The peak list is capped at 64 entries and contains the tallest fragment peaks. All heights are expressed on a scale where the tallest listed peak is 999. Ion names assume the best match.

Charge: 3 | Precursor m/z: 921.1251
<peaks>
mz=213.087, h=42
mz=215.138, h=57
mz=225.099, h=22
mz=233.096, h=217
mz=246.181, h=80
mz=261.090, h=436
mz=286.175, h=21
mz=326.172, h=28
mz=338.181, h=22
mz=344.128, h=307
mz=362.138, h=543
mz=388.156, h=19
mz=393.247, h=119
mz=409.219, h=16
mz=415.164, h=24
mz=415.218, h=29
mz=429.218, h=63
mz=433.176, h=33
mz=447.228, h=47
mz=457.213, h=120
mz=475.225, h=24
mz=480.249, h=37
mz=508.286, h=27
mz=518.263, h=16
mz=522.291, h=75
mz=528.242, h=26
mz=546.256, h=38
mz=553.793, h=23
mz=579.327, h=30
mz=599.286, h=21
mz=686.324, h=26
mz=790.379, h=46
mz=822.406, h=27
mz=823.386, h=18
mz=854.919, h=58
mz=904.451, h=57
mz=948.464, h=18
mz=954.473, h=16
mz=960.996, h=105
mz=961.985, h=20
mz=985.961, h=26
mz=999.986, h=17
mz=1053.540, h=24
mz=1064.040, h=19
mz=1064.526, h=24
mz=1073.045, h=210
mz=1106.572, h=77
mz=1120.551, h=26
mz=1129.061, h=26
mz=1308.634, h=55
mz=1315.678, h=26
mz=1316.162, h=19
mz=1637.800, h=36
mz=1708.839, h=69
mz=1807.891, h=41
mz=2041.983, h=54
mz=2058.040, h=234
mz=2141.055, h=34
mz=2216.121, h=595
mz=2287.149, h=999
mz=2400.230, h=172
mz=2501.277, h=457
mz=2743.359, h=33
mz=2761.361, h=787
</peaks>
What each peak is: 246.181 y2, 393.247 y3, 522.291 y4, 822.406 y6, 1106.572 y8, 553.793 y8^2, 1308.634 y10, 1637.800 y13, 1708.839 y14, 854.919 y14^2, 1807.891 y15, 904.451 y15^2, 960.996 y16^2, 2058.040 y17, 1073.045 y18^2, 2216.121 y19, 2287.149 y20, 2400.230 y21, 2501.277 y22, 1315.678 y23^2, 261.090 b2, 362.138 b3, 475.225 b4, 546.256 b5, 954.473 b9, 1053.540 b10, 1120.551 b20^2, 1064.040 y18-H2O^2, 1064.526 y18-NH3^2, 344.128 b3-H2O, 457.213 b4-H2O, 528.242 b5-H2O, 599.286 b6-H2O, 686.324 b7-H2O, 823.386 b8-H2O, 518.263 b10-H2O^2, 233.096 a2, 447.228 a4, 2761.361 precursor, 215.138 int TI, 225.099 int SH, 286.175 int TIA, 338.181 int SHL, 409.219 int ASHL, 415.218 int ETIA
Likeliest peptide: METIAASHLVASLESDRQYHEFVK
Confidence: secure, 99%
Molecular formula: C121H189N33O39S | Calculated mass: 2760.3541 Da | Precursor error: -0.2 ppm | Matched intensity: 91% | Stretches of unproven order: S12-E14, S15-D16, R17-Q18, Y19-H20, V23-K24

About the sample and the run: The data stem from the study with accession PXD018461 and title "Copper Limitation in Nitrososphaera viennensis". Sample origin: Nitrososphaera viennensis EN76. Biomass filtered, bead-beating lysis, TRIzol protein extraction, methanol/acetone wash, in-solution Lys-C/trypsin digestion, desalting; 0.5 µg peptides on EASY-Spray C18, label-free DDA HCD on Q Exactive Plus. The sample: strain: EN76; material: cells; treatment: copper limitation (TETA chelator); time: 13 days; extract: TRIzol protein extract. Enzyme used for proteolysis: trypsin. The data come from Q Exactive Plus. The peak lists were processed by MaxQuant, which moves fragments of known charge to their 1+ m/z.